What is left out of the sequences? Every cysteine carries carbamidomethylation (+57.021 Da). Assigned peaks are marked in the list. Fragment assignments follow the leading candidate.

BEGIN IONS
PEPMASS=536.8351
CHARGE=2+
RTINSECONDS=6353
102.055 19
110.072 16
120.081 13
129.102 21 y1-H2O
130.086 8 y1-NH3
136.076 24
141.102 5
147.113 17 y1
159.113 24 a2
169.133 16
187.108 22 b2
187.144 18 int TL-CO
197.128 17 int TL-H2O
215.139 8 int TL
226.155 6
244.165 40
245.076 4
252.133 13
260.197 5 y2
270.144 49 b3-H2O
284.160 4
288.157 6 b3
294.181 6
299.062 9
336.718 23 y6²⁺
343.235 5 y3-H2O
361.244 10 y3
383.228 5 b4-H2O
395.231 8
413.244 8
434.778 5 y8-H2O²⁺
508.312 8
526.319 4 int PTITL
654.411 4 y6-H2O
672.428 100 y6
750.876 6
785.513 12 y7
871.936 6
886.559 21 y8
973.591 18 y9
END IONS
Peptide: VSTLPTITLK
Match probability: 0.99
Elemental formula: C49H89N11O15; Precursor error: +1.6 ppm; Share of listed intensity explained: 66%; Cleavages seen: 7 of 9; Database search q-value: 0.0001

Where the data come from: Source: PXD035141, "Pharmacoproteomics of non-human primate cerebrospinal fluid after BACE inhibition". Taxonomy: Macaca mulatta. Conditions of this sample: material: cerebrospinal fluid. The proteins had been digested by trypsin. Mass spectrometer Q Exactive, fragmentation HCD.